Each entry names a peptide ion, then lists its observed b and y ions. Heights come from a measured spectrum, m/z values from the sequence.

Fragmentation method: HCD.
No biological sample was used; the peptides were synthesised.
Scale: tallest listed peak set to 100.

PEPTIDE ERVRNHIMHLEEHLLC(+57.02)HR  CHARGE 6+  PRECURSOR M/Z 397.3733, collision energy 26
156.593   2.3 (y(2)++)
175.119   27.1 (y(1))
236.608   2.4 (y(3)++)
264.812   6.5 (b(6)+++)
279.150   8.5 (y(6)+++)
293.150   7.8 (y(4)++)
312.178   23.6 (y(2))
322.164   2.2 (y(7)+++)
328.185   13.7 (b(5)++)
349.692   14.1 (y(5)++)
391.873   12.0 (b(9)+++)
396.715   100.0 (b(6)++)
418.221   17.1 (y(6)++)
448.559   33.6 (y(10)+++)
453.257   33.5 (b(7)++)
472.209   52.5 (y(3))
472.582   11.8 (b(11)+++)
482.743   8.2 (y(7)++)
492.240   7.6 (y(11)+++)
515.597   11.4 (b(12)+++)
518.777   29.4 (b(8)++)
547.264   16.9 (y(8)++)
561.283   12.8 (b(13)+++)
585.293   44.5 (y(4))
587.307   40.0 (b(9)++)
603.806   16.1 (y(9)++)
643.849   3.5 (b(10)++)
672.336   3.1 (y(10)++)
698.377   18.0 (y(5))
708.370   12.9 (b(11)++)
772.891   15.8 (b(12)++)

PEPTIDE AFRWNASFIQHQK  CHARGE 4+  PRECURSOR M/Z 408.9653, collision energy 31
147.113   100.0 (y(1))
188.111   6.4 (b(3)++)
219.113   9.1 (b(2))
275.171   38.7 (y(2))
327.190   42.7 (y(5)++)
338.172   14.5 (b(5)++)
373.690   5.3 (b(6)++)
412.230   83.1 (y(3))
444.240   51.6 (y(7)++)
472.249   51.7 (y(11)+++)
479.759   11.4 (y(8)++)
496.249   6.0 (b(12)+++)
521.272   11.1 (y(12)+++)
540.289   70.5 (y(4))
547.283   8.8 (b(9)++)
561.293   19.1 (b(4))
653.373   95.1 (y(5))
675.336   65.1 (b(5))
800.441   41.5 (y(6))
833.405   5.2 (b(7))
887.473   17.6 (y(7))
980.474   5.5 (b(8))

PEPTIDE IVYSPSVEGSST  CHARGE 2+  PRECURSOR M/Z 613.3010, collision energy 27
120.066   42.6 (y(1))
207.098   66.9 (y(2))
213.160   100.0 (b(2))
376.223   44.4 (b(3))
463.255   19.6 (b(4))
480.194   28.5 (y(5))
647.340   6.9 (b(6))
746.408   15.1 (b(7))
763.347   34.8 (y(8))
875.451   6.2 (b(8))
1013.442   11.6 (y(10))